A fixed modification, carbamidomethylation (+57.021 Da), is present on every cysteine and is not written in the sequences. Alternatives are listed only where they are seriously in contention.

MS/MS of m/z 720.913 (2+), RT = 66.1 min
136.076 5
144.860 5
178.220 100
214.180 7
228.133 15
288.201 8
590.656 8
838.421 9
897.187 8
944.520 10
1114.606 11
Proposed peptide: INVGIGEIK(+114.04)DIR
Confidence in the match: 90%
Mods: a diglycine remnant of ubiquitin on K9
Chemical formula: C62H109N19O20
Theoretical neutral mass: 1439.8096 Da
Share of listed intensity explained: 23%
Neutral mass: 1439.811 Da
Stretches of unproven order: I1-N2, G4-I5, G6-D10, I11-R12
Peak assignments: 228.133 = b2, 288.201 = y2, 944.520 = y7, 1114.606 = y9

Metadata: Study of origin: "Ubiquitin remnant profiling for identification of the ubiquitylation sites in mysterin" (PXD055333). Source organism: Homo sapiens. Conditions of this sample: strain: HEK293T; material: cells; genotype: mysterin wild type overexpression; extract: K-ε-GG ubiquitin remnant peptide enrichment. The proteins underwent trypsin digestion. Fragmentation was carried out by HCD, with Orbitrap Fusion Lumos as the instrument.